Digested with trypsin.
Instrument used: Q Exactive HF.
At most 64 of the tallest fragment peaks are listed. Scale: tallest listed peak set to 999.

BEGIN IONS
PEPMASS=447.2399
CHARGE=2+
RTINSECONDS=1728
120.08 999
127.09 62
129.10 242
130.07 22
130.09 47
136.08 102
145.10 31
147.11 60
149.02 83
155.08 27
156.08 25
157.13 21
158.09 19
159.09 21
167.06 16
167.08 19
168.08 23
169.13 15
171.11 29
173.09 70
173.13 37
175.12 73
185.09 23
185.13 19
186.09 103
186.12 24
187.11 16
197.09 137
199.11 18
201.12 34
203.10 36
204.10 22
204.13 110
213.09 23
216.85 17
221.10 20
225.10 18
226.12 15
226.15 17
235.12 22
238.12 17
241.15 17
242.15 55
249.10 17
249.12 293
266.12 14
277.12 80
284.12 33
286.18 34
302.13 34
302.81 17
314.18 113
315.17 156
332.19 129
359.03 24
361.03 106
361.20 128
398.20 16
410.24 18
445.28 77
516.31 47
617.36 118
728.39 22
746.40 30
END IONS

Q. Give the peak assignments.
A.
* 147.11 = y1 +K
* 204.13 = y2 +G
* 332.19 = y3 +Q
* 445.28 = y4 +I
* 516.31 = y5 +A
* 617.36 = y6 +T
* 746.40 = y7 +E
* 277.12 = b2 +FE
* 129.10 = y1-H2O
* 130.09 = y1-NH3
* 186.12 = y2-H2O
* 187.11 = y2-NH3
* 314.18 = y3-H2O
* 315.17 = y3-NH3
* 728.39 = y7-H2O
* 249.12 = a2
* 145.10 = int. TA-CO
* 155.08 = int. TA-H2O
* 157.13 = int. AI-CO
* 173.09 = int. TA
* 185.13 = int. AI
* 242.15 = int. IQ
* 284.12 = int. ETA-H2O
* 286.18 = int. TAI
* 302.13 = int. ETA
* 120.08 = imm. F

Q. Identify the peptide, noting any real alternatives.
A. FETAIQGK
Estimated confidence: 0.99

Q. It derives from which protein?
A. Hydrophobic surface binding protein A-domain-containing protein (ALT_0314, A0AAN6BRX2, Aspergillus lentulus), residues 139 to 146.

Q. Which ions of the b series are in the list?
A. b2.

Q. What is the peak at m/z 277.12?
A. That's b2 at m/z 277.12, in other words the first 2 residues (FE), charge 1+.

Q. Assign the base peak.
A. Identity of m/z 120.08: imm. F - the immonium ion of phenylalanine.